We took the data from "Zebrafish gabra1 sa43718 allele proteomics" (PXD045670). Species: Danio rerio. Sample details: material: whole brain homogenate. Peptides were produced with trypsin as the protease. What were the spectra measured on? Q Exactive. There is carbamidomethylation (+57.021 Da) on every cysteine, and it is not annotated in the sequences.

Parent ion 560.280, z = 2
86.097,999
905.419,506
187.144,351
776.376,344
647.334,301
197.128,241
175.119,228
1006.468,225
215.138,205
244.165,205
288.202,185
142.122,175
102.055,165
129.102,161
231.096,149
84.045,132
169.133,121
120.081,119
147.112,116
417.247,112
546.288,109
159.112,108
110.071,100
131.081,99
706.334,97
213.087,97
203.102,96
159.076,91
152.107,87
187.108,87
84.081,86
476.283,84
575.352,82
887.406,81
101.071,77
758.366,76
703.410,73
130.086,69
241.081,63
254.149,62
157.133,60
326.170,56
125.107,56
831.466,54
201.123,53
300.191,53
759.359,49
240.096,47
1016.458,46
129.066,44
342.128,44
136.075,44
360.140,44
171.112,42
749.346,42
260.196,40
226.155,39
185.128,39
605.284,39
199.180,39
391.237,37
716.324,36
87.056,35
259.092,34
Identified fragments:
| m/z | ion |
|---|---|
| 84.045 | immonium E-H2O |
| 86.097 | immonium L/I |
| 102.055 | immonium E |
| 175.119 | y1 |
| 187.144 | a2 |
| 197.128 | b2-H2O |
| 203.102 | int TE-CO |
| 213.087 | int TE-H2O |
| 215.138 | b2 |
| 231.096 | int TE |
| 241.081 | int EE-H2O |
| 259.092 | int EE |
| 288.202 | y2 |
| 326.170 | b3-H2O |
| 342.128 | int TEE-H2O |
| 360.140 | int TEE |
| 417.247 | y3 |
| 546.288 | y4 |
| 647.334 | y5 |
| 758.366 | y6-H2O |
| 776.376 | y6 |
| 887.406 | y7-H2O |
| 905.419 | y7 |
| 1006.468 | y8 |
Peptide: LTEETEELR
Probability: 0.99
Chemical formula: C46H78N12O20 | Calculated mass: 1118.5455 Da | Explained intensity: 62% | Cleavages seen: 8 of 8 | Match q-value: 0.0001 | Protein: Titin isoform X1 (ttn.1, A0AC58GHJ4) | Position in protein: 1418-1426 | Measured neutral mass: 1118.545 Da | Residues the ladder does not order: none
Probably mixed in: SAEQQVTSLR (2+, m/z 559.79): b2 159.076, y4 476.283, y5 575.352, y6 703.410, y7 831.466